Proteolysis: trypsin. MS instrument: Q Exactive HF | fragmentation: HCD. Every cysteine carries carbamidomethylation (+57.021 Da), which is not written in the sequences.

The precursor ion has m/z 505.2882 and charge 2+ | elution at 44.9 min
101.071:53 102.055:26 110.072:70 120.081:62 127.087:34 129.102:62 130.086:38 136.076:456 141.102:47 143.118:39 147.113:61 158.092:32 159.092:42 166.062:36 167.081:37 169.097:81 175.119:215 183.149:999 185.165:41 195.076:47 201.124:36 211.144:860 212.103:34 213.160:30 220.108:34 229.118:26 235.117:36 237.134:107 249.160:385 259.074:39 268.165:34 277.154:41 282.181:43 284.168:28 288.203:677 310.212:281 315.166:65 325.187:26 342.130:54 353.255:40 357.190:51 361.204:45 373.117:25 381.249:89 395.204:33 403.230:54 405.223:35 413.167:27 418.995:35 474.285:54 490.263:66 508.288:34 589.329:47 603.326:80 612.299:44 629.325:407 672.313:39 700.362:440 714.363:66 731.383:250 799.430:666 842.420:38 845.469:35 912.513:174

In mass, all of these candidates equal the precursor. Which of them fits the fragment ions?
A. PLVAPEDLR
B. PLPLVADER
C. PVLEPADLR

PLVAPEDLR (A). The b and y ions that match come to 11 for A, 4 for B and 6 for C.

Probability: 99%
Ion assignments:
m/z 175.119: y1
m/z 288.203: y2
m/z 403.230: y3
m/z 629.325: y5
m/z 315.166: y5^2
m/z 700.362: y6
m/z 799.430: y7
m/z 912.513: y8
m/z 211.144: b2
m/z 310.212: b3
m/z 381.249: b4
m/z 158.092: y1-NH3
m/z 612.299: y5-NH3
m/z 589.329: b6-H2O
m/z 183.149: a2
m/z 353.255: a4
m/z 141.102: int. AP-CO
m/z 169.097: int. AP
m/z 185.165: int. LV-CO
m/z 201.124: int. DL-CO
m/z 213.160: int. LV
m/z 229.118: int. DL
m/z 268.165: int. VAP
m/z 342.130: int. PED
m/z 413.167: int. APED
m/z 102.055: Imm-E